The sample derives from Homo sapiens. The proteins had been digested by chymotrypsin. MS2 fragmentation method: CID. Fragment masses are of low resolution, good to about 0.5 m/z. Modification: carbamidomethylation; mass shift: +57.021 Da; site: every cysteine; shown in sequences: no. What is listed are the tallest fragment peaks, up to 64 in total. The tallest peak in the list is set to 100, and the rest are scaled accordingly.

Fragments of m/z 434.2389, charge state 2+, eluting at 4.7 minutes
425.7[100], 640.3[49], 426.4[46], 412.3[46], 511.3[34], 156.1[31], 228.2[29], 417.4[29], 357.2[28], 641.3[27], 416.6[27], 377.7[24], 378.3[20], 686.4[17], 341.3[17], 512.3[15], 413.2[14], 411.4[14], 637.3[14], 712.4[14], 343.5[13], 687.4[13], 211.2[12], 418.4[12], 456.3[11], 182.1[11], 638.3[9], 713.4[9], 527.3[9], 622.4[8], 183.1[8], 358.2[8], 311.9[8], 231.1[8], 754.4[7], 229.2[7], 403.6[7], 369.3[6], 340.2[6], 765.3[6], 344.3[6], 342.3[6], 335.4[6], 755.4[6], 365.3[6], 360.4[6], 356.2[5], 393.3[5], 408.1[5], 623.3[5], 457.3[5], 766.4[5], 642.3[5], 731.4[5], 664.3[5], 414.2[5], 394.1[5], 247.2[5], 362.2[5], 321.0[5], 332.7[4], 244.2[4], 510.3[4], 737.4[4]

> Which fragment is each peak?
156.1 = y_1 | 211.2 = b_2-17 | 228.2 = b_2 | 340.2 = b_3-17 | 341.3 = y_3 | 357.2 = b_3 | 358.2 = b_3 isotope | 377.7 = y_7^2 | 412.3 = y_4 | 413.2 = y_4 isotope | 425.7 = p-18^2 | 456.3 = b_4 | 510.3 = b_5-17 | 511.3 = y_5 | 512.3 = y_5 isotope | 527.3 = b_5 | 622.4 = y_6-18 | 640.3 = y_6 | 641.3 = y_6 isotope | 712.4 = b_7 | 737.4 = y_7-17 | 754.4 = y_7

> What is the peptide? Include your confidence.
LNEVAGKH
Estimated confidence: 0.99

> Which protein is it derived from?
Argininosuccinate synthase (ASS1, P00966), residues 254 to 261.

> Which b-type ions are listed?
b2, b3, b4, b5 and b7.